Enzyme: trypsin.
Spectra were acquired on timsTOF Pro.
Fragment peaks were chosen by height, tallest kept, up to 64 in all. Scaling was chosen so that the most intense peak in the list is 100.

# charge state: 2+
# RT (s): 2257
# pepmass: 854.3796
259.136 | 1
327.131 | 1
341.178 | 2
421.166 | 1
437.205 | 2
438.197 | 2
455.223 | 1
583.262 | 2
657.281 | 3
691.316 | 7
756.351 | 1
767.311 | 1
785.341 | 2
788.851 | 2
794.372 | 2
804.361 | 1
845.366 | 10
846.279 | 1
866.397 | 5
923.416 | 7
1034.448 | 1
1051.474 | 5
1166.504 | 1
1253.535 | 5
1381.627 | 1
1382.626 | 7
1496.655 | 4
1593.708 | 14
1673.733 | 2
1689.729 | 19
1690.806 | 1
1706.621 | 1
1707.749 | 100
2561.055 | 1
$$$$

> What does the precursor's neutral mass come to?
1706.745 Da [(m/z − 1.00728) × 2].

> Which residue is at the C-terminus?
Arginine, i.e. R.

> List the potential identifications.
NPDKSDQGPWC[Carbamidomethyl]FTR (confidence 99%)

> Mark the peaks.
y4 (583.262) | y6 (866.397) | y7 (923.416) | y8 (1051.474) | y9 (1166.504) | y10 (1253.535) | y11 (1381.627) | y11^2 (691.316) | y12 (1496.655) | y13 (1593.708) | b3 (327.131) | b4 (455.223) | b6 (657.281) | b7 (785.341) | y2-NH3 (259.136) | y8-NH3 (1034.448) | y13-NH3^2 (788.851) | b4-NH3 (438.197) | prec-H2O^2 (845.366) | prec (1707.749) | int PDK (341.178)

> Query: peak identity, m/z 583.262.
For m/z 583.262, the assignment is y4: the last 4 residues (CFTR), charge 1+.

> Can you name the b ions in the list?
b3, b4, b6 and b7.

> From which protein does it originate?
Prothrombin (LOC113051457, A0A6P6KH95, Carassius auratus), residues 162 to 175 (shared; other genes: 1).